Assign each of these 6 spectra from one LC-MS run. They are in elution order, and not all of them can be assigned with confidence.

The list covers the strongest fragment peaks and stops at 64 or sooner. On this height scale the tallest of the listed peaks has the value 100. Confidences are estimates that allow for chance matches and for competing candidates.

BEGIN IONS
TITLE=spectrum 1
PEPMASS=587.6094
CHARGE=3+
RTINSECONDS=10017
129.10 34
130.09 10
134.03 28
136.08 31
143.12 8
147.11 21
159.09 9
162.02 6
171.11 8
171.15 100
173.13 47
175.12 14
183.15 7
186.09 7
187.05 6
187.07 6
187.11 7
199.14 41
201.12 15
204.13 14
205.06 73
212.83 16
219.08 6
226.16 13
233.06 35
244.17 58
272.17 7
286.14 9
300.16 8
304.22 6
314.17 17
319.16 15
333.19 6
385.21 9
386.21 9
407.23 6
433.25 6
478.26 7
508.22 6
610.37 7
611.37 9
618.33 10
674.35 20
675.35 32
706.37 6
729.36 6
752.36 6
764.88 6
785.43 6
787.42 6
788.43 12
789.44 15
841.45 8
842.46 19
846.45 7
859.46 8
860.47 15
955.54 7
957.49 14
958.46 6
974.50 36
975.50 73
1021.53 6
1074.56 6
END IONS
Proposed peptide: C(+58.01)AAGGQGHAMIVEAYPK
Confidence: confident, 99%
Also possible: n/a
Ions assigned: y1-H2O = 129.10, y1-NH3 = 130.09, a1 = 134.03, immonium Y = 136.08, y1 = 147.11, AGG internal = 186.09, a2 = 205.06, y2-H2O = 226.16, b2 = 233.06, y2 = 244.17, y3 = 407.23, y4 = 478.26, y6 = 706.37, y14(2+) = 729.36, y15(2+) = 764.88, y9 = 1021.53

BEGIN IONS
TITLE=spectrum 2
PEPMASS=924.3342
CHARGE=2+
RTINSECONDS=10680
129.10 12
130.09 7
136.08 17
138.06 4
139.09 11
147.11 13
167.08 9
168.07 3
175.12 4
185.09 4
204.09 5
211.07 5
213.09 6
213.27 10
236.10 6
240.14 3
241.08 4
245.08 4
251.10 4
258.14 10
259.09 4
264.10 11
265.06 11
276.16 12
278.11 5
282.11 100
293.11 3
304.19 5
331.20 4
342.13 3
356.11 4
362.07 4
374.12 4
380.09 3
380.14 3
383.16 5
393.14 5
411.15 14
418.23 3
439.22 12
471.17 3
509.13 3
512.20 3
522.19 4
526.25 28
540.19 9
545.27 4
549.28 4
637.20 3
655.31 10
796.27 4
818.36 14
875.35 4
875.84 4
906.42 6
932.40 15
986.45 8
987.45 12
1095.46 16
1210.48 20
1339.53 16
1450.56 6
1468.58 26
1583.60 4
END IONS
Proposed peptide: S(+79.97)PDEEDYNYESYEK
Confidence: probable, 95%
Also possible: n/a
Ions assigned: y1-H2O = 129.10, y1-NH3 = 130.09, immonium Y = 136.08, y1 = 147.11, b2-H3PO4 = 167.08, PD-CO internal = 185.09, PD internal = 213.09, EE-H2O internal = 241.08, DE internal = 245.08, SY internal = 251.10, y2-H2O = 258.14, EE internal = 259.09, b2 = 265.06, y2 = 276.16, YN internal = 278.11, b3-H3PO4 = 282.11, YE internal = 293.11, PDE internal = 342.13, DEE-H2O internal = 356.11, b3-H2O = 362.07, DEE internal = 374.12, b3 = 380.09, DYN internal = 393.14, b4-H3PO4 = 411.15, y3 = 439.22, PDEE internal = 471.17, b4 = 509.13, EDYN internal = 522.19, y4 = 526.25, b5-H3PO4 = 540.19, y6 = 818.36, precursor-H3PO4(2+) = 875.35, y7 = 932.40, y8 = 1095.46, y9 = 1210.48, y10 = 1339.53, y11-H2O = 1450.56, y11 = 1468.58, y12 = 1583.60

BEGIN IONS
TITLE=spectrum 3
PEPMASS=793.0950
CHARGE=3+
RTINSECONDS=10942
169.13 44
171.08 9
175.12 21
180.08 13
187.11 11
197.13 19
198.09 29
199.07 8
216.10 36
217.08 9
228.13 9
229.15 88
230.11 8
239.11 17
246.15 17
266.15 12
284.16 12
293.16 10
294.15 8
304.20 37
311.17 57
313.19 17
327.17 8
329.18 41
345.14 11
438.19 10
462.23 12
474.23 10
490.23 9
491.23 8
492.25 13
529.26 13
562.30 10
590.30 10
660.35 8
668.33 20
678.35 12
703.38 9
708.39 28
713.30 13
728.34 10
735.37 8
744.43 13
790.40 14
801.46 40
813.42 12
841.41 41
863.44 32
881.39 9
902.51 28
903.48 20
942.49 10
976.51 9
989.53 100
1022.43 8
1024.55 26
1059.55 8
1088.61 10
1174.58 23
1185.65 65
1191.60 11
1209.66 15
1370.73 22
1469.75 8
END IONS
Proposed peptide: QSIPVASHSVGQPVSTGGQTLVAR selected as M+1
Confidence: probable, 90%
Also possible: n/a
Ions assigned: PV-CO internal = 169.13, y1 = 175.12, SV internal = 187.11, PV internal = 197.13, b2-H2O = 198.09, b2-NH3 = 199.07, b2 = 216.10, QT internal = 230.11, y2 = 246.15, PVS-H2O internal = 266.15, PVS internal = 284.16, b3-H2O = 311.17, b3 = 329.18, PVASH internal = 492.25, y7 = 744.43, y8 = 801.46, y9 = 902.51, y10 = 989.53, y21(2+) = 1024.55, y11 = 1088.61, b12-NH3 = 1174.58, y12 = 1185.65, b12 = 1191.60, y14 = 1370.73

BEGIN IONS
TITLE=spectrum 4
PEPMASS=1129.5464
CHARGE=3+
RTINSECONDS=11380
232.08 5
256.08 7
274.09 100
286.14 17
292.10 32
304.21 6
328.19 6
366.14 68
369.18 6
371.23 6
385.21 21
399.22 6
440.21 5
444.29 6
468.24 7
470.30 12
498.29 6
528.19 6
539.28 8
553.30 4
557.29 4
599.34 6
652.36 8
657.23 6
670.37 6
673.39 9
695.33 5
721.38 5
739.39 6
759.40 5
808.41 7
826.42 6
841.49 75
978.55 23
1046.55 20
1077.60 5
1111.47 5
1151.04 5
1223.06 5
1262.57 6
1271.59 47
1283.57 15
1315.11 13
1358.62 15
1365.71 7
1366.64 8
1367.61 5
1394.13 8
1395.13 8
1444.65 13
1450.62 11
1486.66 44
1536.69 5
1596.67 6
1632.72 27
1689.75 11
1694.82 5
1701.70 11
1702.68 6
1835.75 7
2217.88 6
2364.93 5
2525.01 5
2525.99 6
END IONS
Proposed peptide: VLDGLTASSPGSSSSSGSNSGGGAGSGSVHPAGTAGVLR selected as M+1
Confidence: probable, 90%
Also possible: n/a
Ions assigned: LDG internal = 286.14, b3 = 328.19, b4 = 385.21, LDGL internal = 399.22, y4 = 444.29, a5 = 470.30, b5 = 498.29, b6 = 599.34, b7-H2O = 652.36, b7 = 670.37, y7 = 673.39, b8-H2O = 739.39, b9-H2O = 826.42, y9 = 841.49, y10 = 978.55, y11 = 1077.60, y27(2+) = 1151.04, y29(2+) = 1223.06, y30-H2O(2+) = 1262.57, y30(2+) = 1271.59, y31(2+) = 1315.11, y32(2+) = 1358.62, y15 = 1365.71, y33(2+) = 1394.13, y34(2+) = 1444.65, y20 = 1694.82

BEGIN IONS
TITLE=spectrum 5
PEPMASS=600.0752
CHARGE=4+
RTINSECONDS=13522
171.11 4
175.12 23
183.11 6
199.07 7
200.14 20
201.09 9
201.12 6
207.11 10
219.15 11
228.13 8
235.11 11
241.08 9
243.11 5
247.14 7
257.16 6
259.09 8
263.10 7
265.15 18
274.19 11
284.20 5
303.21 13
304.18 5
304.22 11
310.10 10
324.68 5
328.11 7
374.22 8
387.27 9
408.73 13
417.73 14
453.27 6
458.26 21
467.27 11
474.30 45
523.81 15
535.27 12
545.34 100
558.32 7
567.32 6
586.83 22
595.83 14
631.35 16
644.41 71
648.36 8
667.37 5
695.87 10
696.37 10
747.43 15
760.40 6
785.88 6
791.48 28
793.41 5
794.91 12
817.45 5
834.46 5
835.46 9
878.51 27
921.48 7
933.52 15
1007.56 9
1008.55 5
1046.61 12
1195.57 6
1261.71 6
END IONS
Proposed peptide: DFLLKEYGGLDVLVNNAGIAFK selected as M+1
Confidence: possible, 50%
Also possible: something unlisted - possible, 50%
Ions assigned: y3(2+) = 183.11, a2 = 235.11, b2 = 263.10, y8(2+) = 417.73, y9(2+) = 467.27, y10(2+) = 523.81, y16-NH3(2+) = 817.45, y8 = 834.46, y8+i = 835.46, y9 = 933.52, b19-H2O(2+) = 1007.56, y10 = 1046.61

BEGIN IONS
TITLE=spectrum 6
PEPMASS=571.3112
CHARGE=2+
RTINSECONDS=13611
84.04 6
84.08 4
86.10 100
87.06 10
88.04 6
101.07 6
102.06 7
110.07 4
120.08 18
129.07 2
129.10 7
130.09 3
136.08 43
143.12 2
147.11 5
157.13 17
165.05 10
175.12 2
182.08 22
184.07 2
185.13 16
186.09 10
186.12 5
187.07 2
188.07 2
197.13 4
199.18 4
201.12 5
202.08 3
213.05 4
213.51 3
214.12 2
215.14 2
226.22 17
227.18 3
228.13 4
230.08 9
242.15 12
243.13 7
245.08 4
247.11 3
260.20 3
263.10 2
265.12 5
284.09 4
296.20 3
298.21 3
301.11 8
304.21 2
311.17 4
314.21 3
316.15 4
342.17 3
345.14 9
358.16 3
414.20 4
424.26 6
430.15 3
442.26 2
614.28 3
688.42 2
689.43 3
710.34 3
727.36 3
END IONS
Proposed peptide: GALLSLIEYY
Confidence: possible, 60%
Also possible: something unlisted - possible, 40%
Ions assigned: immonium E-H2O = 84.04, immonium L/I = 86.10, a2 = 101.07, immonium E = 102.06, b2 = 129.07, immonium Y = 136.08, AL-CO internal = 157.13, y1 = 182.08, AL internal = 185.13, LL-CO internal = 199.18, LS internal = 201.12, IE-CO internal = 215.14, LL internal = 227.18, b3 = 242.15, IE internal = 243.13, LLS-H2O internal = 296.20, ALL internal = 298.21, LLS internal = 314.21, y2 = 345.14, b5-H2O = 424.26, b5 = 442.26

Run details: Species in the dataset: Callithrix jacchus and Mus musculus. Sample conditions: health: normal; time: adult; extract: postsynaptic density fraction. The proteins underwent trypsin digestion. The mass spectrometer used was Q Exactive HF-X, with HCD as the fragmentation method.